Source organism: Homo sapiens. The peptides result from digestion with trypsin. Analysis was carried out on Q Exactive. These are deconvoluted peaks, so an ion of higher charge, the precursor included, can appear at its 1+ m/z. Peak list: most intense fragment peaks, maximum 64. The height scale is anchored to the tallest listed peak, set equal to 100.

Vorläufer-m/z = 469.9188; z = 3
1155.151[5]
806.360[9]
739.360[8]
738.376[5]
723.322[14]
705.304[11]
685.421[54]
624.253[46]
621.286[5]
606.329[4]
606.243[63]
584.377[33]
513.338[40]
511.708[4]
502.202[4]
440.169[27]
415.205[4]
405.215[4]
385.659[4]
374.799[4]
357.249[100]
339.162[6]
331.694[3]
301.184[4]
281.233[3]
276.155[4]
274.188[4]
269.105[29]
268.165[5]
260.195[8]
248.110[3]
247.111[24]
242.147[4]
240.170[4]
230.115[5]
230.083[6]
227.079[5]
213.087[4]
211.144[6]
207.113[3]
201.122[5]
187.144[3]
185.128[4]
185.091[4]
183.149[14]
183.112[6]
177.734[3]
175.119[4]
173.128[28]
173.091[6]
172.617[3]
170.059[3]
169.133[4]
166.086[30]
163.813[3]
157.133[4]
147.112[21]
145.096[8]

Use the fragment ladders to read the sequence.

Precursor m/z 469.9188 at 3+ works out to 1406.735 Da neutral mass.

y ladder from the C-terminus, baseline water + proton = 19.018:
y1 147.112: +128.094 = K
y2 260.195: +113.083 = L/I
y3 357.249: +97.054 = P
y? 513.338: +156.089 = a gap that may be R, or G + V (this step gives no order)
y? 584.377: +71.039 = A
y? 685.421: +101.044 = T
Between the last y ion and the whole peptide (MH+): 722.32 = an open gap

Starting from a proton (1.007), the b series reads from the N-terminus:
b2 269.105: +268.098 = a gap that may be H + M (this step gives no order)
b? 440.169: +171.064 = a gap that may be G + N (this step gives no order)
b? 624.253: +184.084 = a gap that may be P + S (this step gives no order)
b? 723.322: +99.069 = V

Sequence with mass gaps: [268.098][171.064][184.084]VTA[156.089]PLK. L = Leu or Ile.

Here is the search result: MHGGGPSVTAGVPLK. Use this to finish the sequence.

- MH: calculated 268.099, observed 268.098
- GGG: calculated 171.064, observed 171.064
- PS: calculated 184.085, observed 184.084
- GV: calculated 156.090, observed 156.089
The peptide's calculated mass is 1406.734 Da.

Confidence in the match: firm
Labelled peaks: 147.112 is y1+ | 260.195 is y2+ | 357.249 is y3+ | 513.338 is y5+ | 584.377 is y6+ | 685.421 is y7+ | 269.105 is b2+ | 440.169 is b5+ | 624.253 is b7+ | 723.322 is b8+ | 606.243 is b7-H2O+ | 806.360 is b9-H2O+ | 145.096 is int. TA-CO | 173.091 is int. TA | 173.128 is int. VT-CO | 183.112 is int. VT-H2O | 183.149 is int. PL-CO | 185.091 is int. PS | 201.122 is int. VT | 211.144 is int. PL | 230.115 is int. TAG